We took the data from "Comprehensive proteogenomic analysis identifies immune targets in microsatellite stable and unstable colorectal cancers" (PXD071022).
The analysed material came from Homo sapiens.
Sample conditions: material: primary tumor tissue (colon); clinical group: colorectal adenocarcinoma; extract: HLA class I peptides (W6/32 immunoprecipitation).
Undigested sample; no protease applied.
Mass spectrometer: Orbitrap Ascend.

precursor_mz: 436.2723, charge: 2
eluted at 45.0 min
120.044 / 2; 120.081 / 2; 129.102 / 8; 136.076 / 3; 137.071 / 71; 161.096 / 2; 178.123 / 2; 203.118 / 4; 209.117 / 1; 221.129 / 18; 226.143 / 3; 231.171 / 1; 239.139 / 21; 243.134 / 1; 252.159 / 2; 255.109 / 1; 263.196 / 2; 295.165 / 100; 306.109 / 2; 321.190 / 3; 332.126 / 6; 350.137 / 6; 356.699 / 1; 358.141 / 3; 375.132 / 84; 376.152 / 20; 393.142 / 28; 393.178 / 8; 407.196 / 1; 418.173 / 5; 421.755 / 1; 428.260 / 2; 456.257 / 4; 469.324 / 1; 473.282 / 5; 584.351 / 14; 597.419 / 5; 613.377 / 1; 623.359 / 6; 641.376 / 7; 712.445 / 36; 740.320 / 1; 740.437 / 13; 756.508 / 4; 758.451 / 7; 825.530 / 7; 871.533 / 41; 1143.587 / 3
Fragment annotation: 231.171 (y2) | 756.508 (y7) | 456.257 (b4) | 584.351 (b5) | 641.376 (b6) | 321.190 (b6(2+)) | 740.437 (b7) | 255.109 (b2-NH3) | 623.359 (b6-H2O) | 428.260 (a4) | 613.377 (a6) | 712.445 (a7) | 871.533 (precursor)
ID: DRALKGVL (probable, 90%)
Calculated mass: 870.5287 Da
Precursor error: +1.5 ppm
Matched intensity: 23%
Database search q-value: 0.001
Protein: Zinc finger RNA-binding protein (ZFR, Q96KR1)
Location: 782-789
Taxon: Homo sapiens
Measured neutral mass: 870.530 Da
Order taken from the database: R2-L4